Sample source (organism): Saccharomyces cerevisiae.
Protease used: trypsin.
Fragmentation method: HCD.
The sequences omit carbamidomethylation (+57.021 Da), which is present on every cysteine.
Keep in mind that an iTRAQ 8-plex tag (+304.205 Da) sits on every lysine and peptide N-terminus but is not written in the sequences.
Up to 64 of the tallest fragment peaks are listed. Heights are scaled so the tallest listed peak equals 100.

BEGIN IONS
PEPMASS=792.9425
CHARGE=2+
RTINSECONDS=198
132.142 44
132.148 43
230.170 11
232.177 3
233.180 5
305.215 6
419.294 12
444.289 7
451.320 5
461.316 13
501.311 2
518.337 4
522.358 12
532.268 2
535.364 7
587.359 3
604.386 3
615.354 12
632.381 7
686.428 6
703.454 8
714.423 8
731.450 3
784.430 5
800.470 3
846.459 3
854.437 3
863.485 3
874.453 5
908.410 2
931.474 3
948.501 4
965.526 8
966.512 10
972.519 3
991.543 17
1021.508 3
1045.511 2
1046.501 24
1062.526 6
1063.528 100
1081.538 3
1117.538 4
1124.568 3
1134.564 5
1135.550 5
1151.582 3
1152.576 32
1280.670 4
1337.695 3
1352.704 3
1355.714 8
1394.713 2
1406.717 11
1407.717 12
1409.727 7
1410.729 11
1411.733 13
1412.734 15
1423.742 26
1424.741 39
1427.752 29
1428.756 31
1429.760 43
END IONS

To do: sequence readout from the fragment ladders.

Precursor m/z 792.9425, charge 2+, neutral mass 1583.870 Da.

Beginning at water plus a proton (19.018), read the y ions from the C-terminus:
y1 451.320: +432.302 = K(+304.21)
y2 522.358: +71.038 = A
y 854.437: +332.079 = a gap of unknown composition
y 1124.568: +270.131 = tentatively N + R, order unknown
What remains between the final y ion and the whole peptide (MH+)? 460.31 = R with the terminal +304.21

b ladder from the N-terminus, baseline proton = 1.007:
b1 461.316: +460.309 = R with the terminal +304.21
b2 518.337: +57.021 = G
b3 632.381: +114.044 = N
b4 731.450: +99.069 = V
b6 948.501: +217.051 = tentatively C(+57.02) + G, order unknown
b7 1063.528: +115.027 = D
b8 1134.564: +71.036 = A
From the end of the b ladder to the whole peptide (MH+, less water): 432.30 = K(+304.21)

These singly charged ions give only part of the sequence: RGNV<217.051>DAK.

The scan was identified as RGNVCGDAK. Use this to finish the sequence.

217.051: C[Carbamidomethyl]G, 217.052 by calculation
Total: 1583.866 Da calculated, 1583.870 Da from the precursor.

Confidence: firm, 99%
Fragment matches: 305.215 [cleaved tag]; 451.320 [y1]; 461.316 [b1]; 501.311 [b2-NH3]; 518.337 [b2]; 522.358 [y2]; 532.268 [b7 2+]; 604.386 [a3]; 615.354 [b3-NH3]; 632.381 [b3]; 703.454 [a4]; 714.423 [b4-NH3]; 731.450 [b4]; 784.430 [parent-NH3 2+]; 854.437 [y5]; 874.453 [b5-NH3]; 931.474 [b6-NH3]; 948.501 [b6]; 1045.511 [b7-H2O]; 1046.501 [b7-NH3]; 1063.528 [b7]; 1117.538 [b8-NH3]; 1124.568 [y8]; 1134.564 [b8]; 1135.550 [b8 isotope]